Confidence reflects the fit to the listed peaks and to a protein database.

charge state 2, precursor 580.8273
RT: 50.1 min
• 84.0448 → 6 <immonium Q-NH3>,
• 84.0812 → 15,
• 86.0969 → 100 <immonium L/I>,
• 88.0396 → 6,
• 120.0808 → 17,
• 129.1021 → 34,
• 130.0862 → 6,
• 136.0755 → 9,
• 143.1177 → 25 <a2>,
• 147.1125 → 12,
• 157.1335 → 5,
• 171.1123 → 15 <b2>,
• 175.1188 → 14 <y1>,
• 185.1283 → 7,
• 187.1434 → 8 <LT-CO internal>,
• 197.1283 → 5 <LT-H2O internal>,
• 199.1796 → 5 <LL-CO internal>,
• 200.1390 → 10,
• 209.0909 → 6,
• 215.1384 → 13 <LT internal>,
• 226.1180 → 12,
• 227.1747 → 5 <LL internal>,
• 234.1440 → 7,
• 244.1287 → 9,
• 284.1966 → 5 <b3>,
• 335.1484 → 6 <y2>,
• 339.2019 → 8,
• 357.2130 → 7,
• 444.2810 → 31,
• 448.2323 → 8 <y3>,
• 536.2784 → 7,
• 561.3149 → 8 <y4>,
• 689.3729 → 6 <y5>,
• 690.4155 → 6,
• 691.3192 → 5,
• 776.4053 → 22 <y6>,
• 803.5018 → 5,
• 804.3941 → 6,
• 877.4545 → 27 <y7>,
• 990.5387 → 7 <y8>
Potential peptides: {"GLLTSQLLC[+57.0215]R": "99%"}
Mass error: +1.5 ppm; Share of listed intensity explained: 55%; Bond coverage: 8 of 9; Taxon: Phaeodactylum tricornutum

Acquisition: The sample was prepared from Phaeodactylum tricornutum. The sample: material: cells. Digestion protease: trypsin. The spectra were recorded on Q Exactive Plus.